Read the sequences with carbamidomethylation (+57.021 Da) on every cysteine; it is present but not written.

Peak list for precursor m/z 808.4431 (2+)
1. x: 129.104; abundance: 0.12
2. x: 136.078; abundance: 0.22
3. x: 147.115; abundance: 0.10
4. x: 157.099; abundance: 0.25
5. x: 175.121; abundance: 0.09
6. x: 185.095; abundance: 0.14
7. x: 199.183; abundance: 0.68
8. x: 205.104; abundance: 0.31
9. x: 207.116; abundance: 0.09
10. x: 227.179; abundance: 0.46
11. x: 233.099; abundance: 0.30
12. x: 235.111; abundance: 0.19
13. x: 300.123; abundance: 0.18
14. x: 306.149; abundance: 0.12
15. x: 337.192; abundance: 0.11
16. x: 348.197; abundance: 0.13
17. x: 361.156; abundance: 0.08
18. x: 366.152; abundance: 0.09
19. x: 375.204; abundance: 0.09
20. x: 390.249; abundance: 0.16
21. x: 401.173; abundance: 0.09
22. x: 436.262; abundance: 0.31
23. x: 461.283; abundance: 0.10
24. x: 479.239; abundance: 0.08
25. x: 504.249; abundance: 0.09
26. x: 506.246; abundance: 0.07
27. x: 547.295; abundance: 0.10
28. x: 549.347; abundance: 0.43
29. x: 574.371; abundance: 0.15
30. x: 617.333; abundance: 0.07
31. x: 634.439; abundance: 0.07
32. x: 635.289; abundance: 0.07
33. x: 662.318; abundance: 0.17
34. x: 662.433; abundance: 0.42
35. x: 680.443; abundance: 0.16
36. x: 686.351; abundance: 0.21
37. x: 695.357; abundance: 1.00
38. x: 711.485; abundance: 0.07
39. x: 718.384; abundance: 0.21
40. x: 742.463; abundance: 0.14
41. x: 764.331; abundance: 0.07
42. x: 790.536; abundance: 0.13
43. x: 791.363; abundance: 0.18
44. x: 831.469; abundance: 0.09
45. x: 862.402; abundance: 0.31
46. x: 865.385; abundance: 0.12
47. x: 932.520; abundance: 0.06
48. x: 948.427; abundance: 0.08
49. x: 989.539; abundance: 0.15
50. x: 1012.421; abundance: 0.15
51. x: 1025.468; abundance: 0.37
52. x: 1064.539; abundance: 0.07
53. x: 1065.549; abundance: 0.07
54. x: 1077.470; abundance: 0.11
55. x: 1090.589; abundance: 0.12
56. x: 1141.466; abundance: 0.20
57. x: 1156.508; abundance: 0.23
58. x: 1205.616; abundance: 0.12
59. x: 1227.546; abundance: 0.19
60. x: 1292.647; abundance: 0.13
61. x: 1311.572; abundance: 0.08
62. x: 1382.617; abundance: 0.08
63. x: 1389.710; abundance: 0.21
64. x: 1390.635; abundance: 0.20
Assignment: LIPSDTGTITLNNEK [99%]
Modified residues: none | Elemental formula: C69H118N18O26 | Mass error: +15.6 ppm | Intensity explained: 36% | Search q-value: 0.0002 | Observed mass: 1614.872 Da | Order not fixed by the main ion series: N12-E14
Annotated peaks: y13++ at 695.357, a2 at 199.183, b2 at 227.179, y13-H2O++ at 686.351, y13 at 1389.710, y6 at 718.384, PSD internal at 300.123, y9 at 989.539, y12 at 1292.647, y1-H2O at 129.104, y10 at 1090.589, y11 at 1205.616, y1 at 147.115, y7 at 831.469, y4 at 504.249, PSDT internal at 401.173, y5 at 617.333, y8 at 932.520
Further peaks fit a co-eluting peptide: ILYAMYAEGNTNEK, 2+, precursor 808.90. Ions: b4 at 461.283, y6 at 662.318, y7 at 791.363, y8 at 862.402, y9 at 1025.468, y10 at 1156.508, y11 at 1227.546

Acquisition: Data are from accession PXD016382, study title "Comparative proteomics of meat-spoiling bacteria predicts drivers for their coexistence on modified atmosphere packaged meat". Recorded for this sample: material: bacterial cells; medium: meat simulation medium; time: exponential growth phase. Digestion of the proteins employed trypsin. Spectra were acquired by HCD fragmentation; the instrument was Q Exactive HF-X.